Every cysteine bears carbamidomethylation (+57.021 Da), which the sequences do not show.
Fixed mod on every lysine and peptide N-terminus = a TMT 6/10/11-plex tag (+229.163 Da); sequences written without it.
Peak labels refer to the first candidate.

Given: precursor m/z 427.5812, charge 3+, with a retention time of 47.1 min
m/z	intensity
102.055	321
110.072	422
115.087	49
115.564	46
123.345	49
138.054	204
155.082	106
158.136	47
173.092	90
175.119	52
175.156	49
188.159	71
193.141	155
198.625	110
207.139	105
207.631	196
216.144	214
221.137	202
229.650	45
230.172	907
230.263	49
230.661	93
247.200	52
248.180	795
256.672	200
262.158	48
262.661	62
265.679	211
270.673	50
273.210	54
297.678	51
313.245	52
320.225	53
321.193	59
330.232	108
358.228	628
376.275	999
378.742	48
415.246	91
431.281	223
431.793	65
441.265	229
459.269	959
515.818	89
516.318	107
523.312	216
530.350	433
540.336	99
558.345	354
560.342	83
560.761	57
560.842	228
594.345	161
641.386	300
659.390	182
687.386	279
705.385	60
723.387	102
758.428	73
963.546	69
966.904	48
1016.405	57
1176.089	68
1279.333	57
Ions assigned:
m/z 376.275: y1
m/z 523.312: y2
m/z 262.158: y2 2+
m/z 594.345: y3
m/z 297.678: y3 2+
m/z 723.387: y4
m/z 358.228: b1
m/z 459.269: b2
m/z 558.345: b3
m/z 687.386: b4
m/z 758.428: b5
m/z 265.679: y3-CH4SO 2+
m/z 705.385: y4-H2O
m/z 441.265: b2-H2O
m/z 540.336: b3-H2O
m/z 330.232: a1
m/z 431.281: a2
m/z 530.350: a3
m/z 659.390: a4
m/z 102.055: E immonium
m/z 230.172: tag ion
Candidate: QTVEAM(ox)K (confident, 99%)
PTMs: oxidation on M6
Precursor error: +0.5 ppm
Explained intensity: 57%
Bonds covered: 6 of 6
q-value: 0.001
Protein match: Inter-alpha-trypsin inhibitor heavy chain 2 (ITIH2, A0AAA9RW75)
Position in protein: 401-407
Organism: Bos taurus
Measured neutral mass: 1279.722 Da

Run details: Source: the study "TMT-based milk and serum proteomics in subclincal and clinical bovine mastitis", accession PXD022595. Species sampled: Bos taurus. The sample: material: serum. The peptides result from digestion with trypsin. Analysis was carried out on Q Exactive.